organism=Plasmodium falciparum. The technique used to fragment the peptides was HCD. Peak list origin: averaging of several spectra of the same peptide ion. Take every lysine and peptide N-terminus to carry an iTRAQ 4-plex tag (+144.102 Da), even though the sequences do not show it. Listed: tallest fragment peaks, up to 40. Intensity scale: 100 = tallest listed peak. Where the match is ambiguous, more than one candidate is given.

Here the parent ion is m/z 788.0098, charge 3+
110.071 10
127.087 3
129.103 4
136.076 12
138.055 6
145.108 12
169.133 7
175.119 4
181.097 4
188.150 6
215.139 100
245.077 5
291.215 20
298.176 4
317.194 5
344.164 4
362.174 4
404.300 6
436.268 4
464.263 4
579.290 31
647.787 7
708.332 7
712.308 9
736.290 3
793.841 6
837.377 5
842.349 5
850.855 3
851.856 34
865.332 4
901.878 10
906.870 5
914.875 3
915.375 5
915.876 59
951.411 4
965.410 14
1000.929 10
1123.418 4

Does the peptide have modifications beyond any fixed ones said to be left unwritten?
Yes, namely oxidation on M17.

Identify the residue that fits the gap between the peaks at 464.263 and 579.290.
That is a gap of 115.027, so it matches aspartate (D) (residue mass 115.027).

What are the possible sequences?
ATFDEEEGRDEYDEVAM[Oxidation]PV
Estimated confidence: 99%

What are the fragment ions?
imm Y at 136.08, tag ion at 145.11, a1 at 188.15, y2 at 215.14, int(DE) at 245.08, y3-64 at 298.18, b2 at 317.19, y3-18 at 344.16, y3 at 362.17, a3 at 436.27, b3 at 464.26, b4 at 579.29, b10^2 at 647.79, b5 at 708.33, b11^2 at 712.31, b12^2 at 793.84, b6 at 837.38, b13-18^2 at 842.35, b14-18^2 at 906.87, b14^2 at 915.88, b15^2 at 965.41, b16^2 at 1000.93

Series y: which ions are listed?
y2 and y3.